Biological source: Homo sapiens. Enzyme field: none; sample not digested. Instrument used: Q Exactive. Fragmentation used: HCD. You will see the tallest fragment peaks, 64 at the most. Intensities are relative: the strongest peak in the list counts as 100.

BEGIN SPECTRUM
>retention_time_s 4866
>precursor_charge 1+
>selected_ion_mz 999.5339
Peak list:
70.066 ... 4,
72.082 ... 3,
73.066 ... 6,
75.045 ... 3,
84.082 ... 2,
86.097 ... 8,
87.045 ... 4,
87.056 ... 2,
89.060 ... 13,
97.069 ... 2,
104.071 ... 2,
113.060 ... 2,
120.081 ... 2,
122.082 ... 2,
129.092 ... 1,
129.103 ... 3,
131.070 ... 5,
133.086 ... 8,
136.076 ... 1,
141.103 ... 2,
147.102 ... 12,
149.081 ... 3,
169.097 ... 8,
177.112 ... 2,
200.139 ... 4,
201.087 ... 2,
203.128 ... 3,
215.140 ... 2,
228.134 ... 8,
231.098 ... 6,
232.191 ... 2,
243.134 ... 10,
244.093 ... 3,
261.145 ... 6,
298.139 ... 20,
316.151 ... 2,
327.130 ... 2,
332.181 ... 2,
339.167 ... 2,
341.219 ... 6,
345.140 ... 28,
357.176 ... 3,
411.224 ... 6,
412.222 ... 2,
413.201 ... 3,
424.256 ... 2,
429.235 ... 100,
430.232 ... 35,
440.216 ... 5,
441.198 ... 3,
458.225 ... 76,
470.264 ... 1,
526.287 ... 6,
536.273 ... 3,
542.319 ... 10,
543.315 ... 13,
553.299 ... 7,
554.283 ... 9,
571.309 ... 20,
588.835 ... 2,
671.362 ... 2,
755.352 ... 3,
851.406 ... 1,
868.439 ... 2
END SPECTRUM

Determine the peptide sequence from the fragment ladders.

Precursor at m/z 999.5339 and 1+, hence neutral mass 998.527 Da.

y series from the C-terminal end, starting value H2O + H+ (19.018):
y2 261.145: +242.127 = a gap that fits E + L/I, or K + N (order open)
y3 332.181: +71.036 = A
y4 429.235: +97.054 = P
y5 542.319: +113.084 = L/I
Mass difference, last y ion to MH+: 457.21 = residues not identified by this step

The b ladder begins at 1.007 (a proton) and is read from the N-terminus:
b2 231.098: +230.091 = a gap that fits E + T, or M + V (order open)
b3 345.140: +114.042 = N
b4 458.225: +113.085 = L/I
b5 571.309: +113.084 = L/I
b 868.439: +297.130 = residues not identified by this step
Delta mass, final b ion to full peptide (MH+ minus water): 113.08 = L/I

Between the cleavages of b 868.439 and y 261.145, by the precursor mass: 129.04 = E

Combined: [230.091 Da]NLLPAEL. These steps give only the mass of each gap. Read L as L or I.

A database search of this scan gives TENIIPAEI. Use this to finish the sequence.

230.091 Da is TE, whose residues add up to 230.090.
Peptide mass: 998.528 Da (calculated).

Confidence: secure
Annotation:
mz,ion
70.066,imm P
86.097,imm L/I
87.056,imm N
141.103,internal PA-CO
169.097,internal PA
200.139,internal NI-CO
201.087,internal AE
228.134,internal NI
231.098,b2
243.134,y2-H2O
244.093,internal EN
261.145,y2
298.139,internal PAE
332.181,y3
339.167,internal ENI-H2O
341.219,internal NII
345.140,b3
357.176,internal ENI
411.224,y4-H2O
429.235,y4
430.232,a4
440.216,b4-H2O
441.198,b4-NH3
458.225,b4
470.264,internal ENII
542.319,y5
543.315,a5
553.299,b5-H2O
554.283,b5-NH3
571.309,b5
868.439,b8